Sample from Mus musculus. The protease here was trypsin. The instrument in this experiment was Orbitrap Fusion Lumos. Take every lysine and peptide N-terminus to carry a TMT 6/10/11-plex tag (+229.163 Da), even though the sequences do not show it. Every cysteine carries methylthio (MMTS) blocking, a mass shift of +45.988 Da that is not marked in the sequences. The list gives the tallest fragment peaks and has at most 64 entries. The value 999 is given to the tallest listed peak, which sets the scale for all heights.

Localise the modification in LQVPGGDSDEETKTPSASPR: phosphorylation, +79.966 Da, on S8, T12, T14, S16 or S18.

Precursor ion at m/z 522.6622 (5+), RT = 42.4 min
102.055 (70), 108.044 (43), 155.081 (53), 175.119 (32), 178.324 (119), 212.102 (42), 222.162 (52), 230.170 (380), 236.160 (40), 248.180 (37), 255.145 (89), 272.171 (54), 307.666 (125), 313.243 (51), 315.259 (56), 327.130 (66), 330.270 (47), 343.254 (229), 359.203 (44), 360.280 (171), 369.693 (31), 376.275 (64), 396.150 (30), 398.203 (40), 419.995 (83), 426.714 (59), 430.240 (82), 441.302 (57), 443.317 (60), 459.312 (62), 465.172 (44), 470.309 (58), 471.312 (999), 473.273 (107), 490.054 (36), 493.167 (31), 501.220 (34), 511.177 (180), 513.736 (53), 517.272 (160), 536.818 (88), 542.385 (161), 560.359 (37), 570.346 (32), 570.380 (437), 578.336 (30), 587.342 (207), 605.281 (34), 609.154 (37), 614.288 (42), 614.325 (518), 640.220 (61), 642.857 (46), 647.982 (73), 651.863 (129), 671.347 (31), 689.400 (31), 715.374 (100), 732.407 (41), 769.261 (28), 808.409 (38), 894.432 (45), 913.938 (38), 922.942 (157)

LQVPGGDS[Phospho]DEETKTPSASPR, with S8 as the site. Ion(s) y9++ at 587.342 and y10++ at 651.863: match for S8, no match for T12. The observation of y9++ at 587.342, y10++ at 651.863 and y7 at 715.374 is consistent with S8 and inconsistent with T14. ion(s): y5 at 517.272, y9++ at 587.342 and y6 at 614.325 | fits: S8 | does not fit: S16.

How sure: 85%
Runners-up: LQVPGGDSDEET[Phospho]KTPSASPR - 15%
Peak identities (best match): 102.055 imm E, 155.081 internal PG, 175.119 y1, 212.102 internal PGG, 230.170 cleaved tag, 255.145 y2-NH3, 272.171 y2, 307.666 y6++, 315.259 a1, 327.130 internal PGGD, 343.254 b1, 359.203 y3, 430.240 y4, 441.302 internal TK-H2O, 443.317 a2, 459.312 internal TK, 471.312 b2, 517.272 y5, 536.818 y8++, 542.385 a3, 560.359 internal TKT, 570.380 b3, 578.336 y9-H2O++, 587.342 y9++, 609.154 internal PGGDS[Phospho]D, 614.325 y6, 642.857 y10-H2O++, 651.863 y10++, 689.400 internal ETKT, 715.374 y7, 808.409 y13-H3PO4++, 894.432 y15-H3PO4++, 922.942 y16-H3PO4++